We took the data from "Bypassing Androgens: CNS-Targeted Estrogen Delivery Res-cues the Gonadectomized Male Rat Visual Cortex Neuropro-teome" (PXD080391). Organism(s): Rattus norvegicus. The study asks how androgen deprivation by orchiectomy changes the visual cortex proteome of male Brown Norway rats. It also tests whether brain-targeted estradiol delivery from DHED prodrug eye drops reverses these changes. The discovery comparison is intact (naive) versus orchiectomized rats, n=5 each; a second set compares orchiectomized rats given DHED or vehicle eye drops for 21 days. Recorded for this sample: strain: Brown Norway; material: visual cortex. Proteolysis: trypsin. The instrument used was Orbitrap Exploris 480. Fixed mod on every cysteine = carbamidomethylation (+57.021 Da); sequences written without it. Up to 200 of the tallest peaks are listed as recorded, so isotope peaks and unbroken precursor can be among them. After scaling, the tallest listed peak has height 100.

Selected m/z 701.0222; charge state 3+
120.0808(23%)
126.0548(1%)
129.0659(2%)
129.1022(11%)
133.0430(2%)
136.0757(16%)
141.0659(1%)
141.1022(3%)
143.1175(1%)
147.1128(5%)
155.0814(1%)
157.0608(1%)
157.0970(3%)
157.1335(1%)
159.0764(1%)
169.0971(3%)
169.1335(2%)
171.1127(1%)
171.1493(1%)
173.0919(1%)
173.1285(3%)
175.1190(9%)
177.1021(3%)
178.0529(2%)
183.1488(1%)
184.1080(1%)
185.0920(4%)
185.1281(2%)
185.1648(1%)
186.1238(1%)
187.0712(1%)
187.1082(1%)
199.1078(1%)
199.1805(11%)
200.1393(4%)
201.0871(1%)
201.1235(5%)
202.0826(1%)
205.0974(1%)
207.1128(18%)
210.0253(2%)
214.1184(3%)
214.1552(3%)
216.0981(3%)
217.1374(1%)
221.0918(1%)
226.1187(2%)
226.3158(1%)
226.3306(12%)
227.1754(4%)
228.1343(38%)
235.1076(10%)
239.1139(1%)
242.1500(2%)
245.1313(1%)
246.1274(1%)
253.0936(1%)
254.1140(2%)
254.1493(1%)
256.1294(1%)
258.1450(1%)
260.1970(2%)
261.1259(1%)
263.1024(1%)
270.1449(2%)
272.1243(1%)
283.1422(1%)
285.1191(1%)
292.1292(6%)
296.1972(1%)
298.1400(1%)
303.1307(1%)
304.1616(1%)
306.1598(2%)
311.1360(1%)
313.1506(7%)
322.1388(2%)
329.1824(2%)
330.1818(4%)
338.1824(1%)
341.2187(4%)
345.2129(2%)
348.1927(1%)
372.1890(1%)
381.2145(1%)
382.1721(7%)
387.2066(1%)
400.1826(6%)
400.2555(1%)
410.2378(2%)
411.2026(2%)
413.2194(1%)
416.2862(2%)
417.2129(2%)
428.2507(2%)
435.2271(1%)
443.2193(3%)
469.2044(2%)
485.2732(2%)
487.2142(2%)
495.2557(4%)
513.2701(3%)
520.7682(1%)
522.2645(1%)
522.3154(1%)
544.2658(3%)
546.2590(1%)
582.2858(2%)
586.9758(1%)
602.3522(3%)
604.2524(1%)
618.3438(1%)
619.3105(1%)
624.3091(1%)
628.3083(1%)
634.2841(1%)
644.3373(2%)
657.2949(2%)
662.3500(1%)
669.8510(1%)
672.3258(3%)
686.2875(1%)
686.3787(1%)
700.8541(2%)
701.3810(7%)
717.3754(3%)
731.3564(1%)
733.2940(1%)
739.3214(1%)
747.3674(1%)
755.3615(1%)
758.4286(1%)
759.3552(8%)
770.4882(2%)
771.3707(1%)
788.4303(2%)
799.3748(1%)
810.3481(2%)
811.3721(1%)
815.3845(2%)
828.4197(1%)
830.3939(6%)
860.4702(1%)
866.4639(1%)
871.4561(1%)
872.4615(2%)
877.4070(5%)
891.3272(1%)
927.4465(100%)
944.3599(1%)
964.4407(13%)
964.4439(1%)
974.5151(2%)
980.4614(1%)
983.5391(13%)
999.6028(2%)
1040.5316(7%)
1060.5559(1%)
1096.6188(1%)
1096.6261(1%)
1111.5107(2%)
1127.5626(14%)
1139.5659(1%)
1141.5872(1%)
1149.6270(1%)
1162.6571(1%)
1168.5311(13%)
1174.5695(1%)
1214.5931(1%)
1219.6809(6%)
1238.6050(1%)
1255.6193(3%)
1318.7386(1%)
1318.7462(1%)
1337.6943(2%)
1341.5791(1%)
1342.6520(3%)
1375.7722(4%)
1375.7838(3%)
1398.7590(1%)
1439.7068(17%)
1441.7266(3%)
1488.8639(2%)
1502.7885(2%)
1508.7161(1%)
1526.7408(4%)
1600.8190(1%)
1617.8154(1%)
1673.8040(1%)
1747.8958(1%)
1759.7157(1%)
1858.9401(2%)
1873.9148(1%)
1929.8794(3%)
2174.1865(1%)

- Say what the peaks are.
    175.12 y1 +R
  306.16 y2 +M
  443.22 y3 +H
  544.27 y4 +T
  672.33 y5 +Q
  759.36 y6 +S
  830.39 y7 +A
  927.45 y8 +P
  1040.53 y9 +L
  520.77 y9^2+
  1127.56 y10 +S
  1255.62 y11 +Q
  628.31 y11^2+
  1342.65 y12 +S
  1439.71 y13 +P
  1526.74 y14 +S
  1673.80 y15 +F
  1873.91 y17 +LS
  228.13 b2 +VQ
  341.22 b3 +L
  428.25 b4 +S
  662.35 b6 +FS
  1238.61 y11-NH3
  619.31 y11-H2O^2+
  1508.72 y14-H2O
  755.36 y14-NH3^2+
  410.24 b4-H2O
  644.34 b6-H2O
  828.42 b8-H2O
  200.14 a2
  400.26 a4
  141.07 AS-H2O internal
  141.10 PA-CO internal
  157.10 SP-CO internal
  159.08 AS internal
  169.10 PA internal
  173.13 LS-CO internal
  185.09 SP internal
  201.12 LS internal
  214.16 QL-CO internal
  216.10 SQ internal
  239.11 TH internal
  242.15 QL internal
  254.11 SPS-H2O internal
  256.13 PAS internal
  272.12 SPS internal
  285.12 SQS-H2O internal
  303.13 SQS internal
  313.15 PSQ internal
  322.14 SFS internal
  329.18 QLS internal
  330.18 LSF-H2O internal
  348.19 LSF internal
  400.18 SPSQ internal
  435.23 LSFS internal
  513.27 PSQSL internal
  120.08 imm. F

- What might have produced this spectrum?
  VQLSFSPSQSLPASQTHMR (firm, 99%)
Probable second peptide in the scan: AYGFSCDGEGVLK, charge 2, m/z 701.82; its peaks: y1 147.11, b2 235.11, y2 260.20, b3 292.13, y4 416.29, y6 602.35, y7 717.38, y8 877.41, y9 964.44, y10 1111.51, y11 1168.53